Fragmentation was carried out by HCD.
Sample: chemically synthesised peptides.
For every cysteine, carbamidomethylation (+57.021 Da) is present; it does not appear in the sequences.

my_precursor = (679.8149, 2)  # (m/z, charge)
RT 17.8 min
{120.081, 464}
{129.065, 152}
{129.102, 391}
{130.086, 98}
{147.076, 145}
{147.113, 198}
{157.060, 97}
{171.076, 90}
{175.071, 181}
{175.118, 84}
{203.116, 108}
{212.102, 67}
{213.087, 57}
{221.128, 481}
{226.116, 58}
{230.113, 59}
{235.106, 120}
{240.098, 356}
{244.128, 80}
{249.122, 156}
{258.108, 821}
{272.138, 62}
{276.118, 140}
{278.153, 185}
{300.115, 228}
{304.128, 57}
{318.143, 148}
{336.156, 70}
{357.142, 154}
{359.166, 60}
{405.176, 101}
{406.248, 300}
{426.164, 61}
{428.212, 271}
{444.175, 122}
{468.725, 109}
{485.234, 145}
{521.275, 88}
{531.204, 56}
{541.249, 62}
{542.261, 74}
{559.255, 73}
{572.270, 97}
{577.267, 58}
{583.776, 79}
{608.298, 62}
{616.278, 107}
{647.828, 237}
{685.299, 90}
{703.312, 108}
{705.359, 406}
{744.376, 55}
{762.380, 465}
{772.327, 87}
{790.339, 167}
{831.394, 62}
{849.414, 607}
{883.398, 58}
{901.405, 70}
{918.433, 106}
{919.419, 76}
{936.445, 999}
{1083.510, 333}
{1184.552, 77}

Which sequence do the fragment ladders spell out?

The neutral mass calculated from the precursor m/z 679.8149 and charge 2+ is 1357.615 Da.

From a start of water plus a proton (19.018), the y ions read from the C-terminal end:
y1 147.113: +128.095 = K
y2 278.153: +131.040 = M
y3 406.248: +128.095 = K
y4 521.275: +115.027 = D
y6 705.359: +184.084 = a gap that may be P + S (this step gives no order)
y7 762.380: +57.021 = G
y8 849.414: +87.034 = S
y9 936.445: +87.031 = S
y10 1083.510: +147.065 = F
y11 1184.552: +101.042 = T
Spacing between the final y ion and MH+: 174.07 = possibly S + S

The b-ion series, read from the N-terminus, with a start of 1.007 (one proton):
b2 175.071: +174.064 = possibly S + S
b3 276.118: +101.047 = T

Reading, N- to C-terminus: [174.064 Da]TFSSG[184.084 Da]DKMK (unresolved stretches are given as masses).

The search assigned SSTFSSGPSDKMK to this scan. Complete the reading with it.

174.064 = SS (calculated 174.064)
184.084 = PS (calculated 184.085)
Whole peptide: calculated 1357.618 Da, measured 1357.615.

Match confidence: 0.99
Fragment matches: y(1) +K = 147.113, y(2) +M = 278.153, y(3) +K = 406.248, y(4) +D = 521.275, y(6) +PS = 705.359, y(7) +G = 762.380, y(8) +S = 849.414, y(9) +S = 936.445, y(9) 2+ = 468.725, y(10) +F = 1083.510, y(10) 2+ = 542.261, y(11) +T = 1184.552, b(2) +SS = 175.071, b(3) +T = 276.118, y(1)-H2O = 129.102, y(1)-NH3 = 130.086, y(7)-H2O = 744.376, y(8)-H2O = 831.394, y(9)-H2O = 918.433, y(9)-NH3 = 919.419, y(11)-H2O 2+ = 583.776, b(2)-H2O = 157.060, b(3)-H2O = 258.108, b(4)-H2O = 405.176, a(2) = 147.076, internal TF-CO = 221.128, internal FS = 235.106, internal DK = 244.128, internal TF = 249.122, internal STF-H2O = 318.143, internal STF = 336.156, internal GPSD = 357.142, internal PSDK = 428.212, internal PSDKM = 559.255, Imm-F = 120.081